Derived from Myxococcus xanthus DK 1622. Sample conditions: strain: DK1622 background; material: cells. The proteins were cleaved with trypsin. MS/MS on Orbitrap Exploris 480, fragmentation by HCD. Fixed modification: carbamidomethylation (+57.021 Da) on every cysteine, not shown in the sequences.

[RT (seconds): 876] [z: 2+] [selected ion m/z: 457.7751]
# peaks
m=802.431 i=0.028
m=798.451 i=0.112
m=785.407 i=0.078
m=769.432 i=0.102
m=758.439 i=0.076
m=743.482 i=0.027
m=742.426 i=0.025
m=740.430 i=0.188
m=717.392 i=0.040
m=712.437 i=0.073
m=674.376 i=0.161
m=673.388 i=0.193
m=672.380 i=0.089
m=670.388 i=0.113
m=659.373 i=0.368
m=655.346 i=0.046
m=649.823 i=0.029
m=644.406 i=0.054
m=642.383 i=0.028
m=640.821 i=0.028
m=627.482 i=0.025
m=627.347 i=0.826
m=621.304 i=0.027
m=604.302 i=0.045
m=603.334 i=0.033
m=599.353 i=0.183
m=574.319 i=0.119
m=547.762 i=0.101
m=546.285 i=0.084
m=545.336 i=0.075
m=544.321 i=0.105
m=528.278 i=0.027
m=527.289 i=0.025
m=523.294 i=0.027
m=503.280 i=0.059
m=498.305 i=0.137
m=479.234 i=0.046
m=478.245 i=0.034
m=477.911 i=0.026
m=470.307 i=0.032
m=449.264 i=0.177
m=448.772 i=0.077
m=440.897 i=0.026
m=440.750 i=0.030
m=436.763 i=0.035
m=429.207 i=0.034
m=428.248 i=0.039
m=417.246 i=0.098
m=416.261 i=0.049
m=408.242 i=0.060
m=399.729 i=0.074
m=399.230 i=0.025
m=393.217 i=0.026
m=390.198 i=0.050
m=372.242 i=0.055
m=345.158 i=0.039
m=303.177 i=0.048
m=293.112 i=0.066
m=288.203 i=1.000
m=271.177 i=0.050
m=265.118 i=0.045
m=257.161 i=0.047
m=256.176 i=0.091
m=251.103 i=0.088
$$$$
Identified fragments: 288.203: y2 +LR, 417.246: y3 +E, 546.285: y4 +E, 659.373: y5 +L, 408.242: y6^2 +R, 256.176: b2 +VR, 498.305: b4 +LE, 627.347: b5 +E, 740.430: b6 +L, 271.177: y2-NH3, 528.278: y4-H2O, 798.451: y6-NH3, 399.729: y6-NH3^2, 470.307: a4, 599.353: a5, 712.437: a6, 448.772: p-H2O^2, 449.264: p-NH3^2
Candidate: VRLEELR
Match confidence: 99%
Not ruled out: none in contention
Calculated monoisotopic mass: 913.5345 Da | Share of listed intensity explained: 59%
Probably co-isolated: SGVVAIGGEK, 2+, precursor 458.76. Ions: 390.198: y4, 503.280: y5, 574.319: y6, 673.388: y7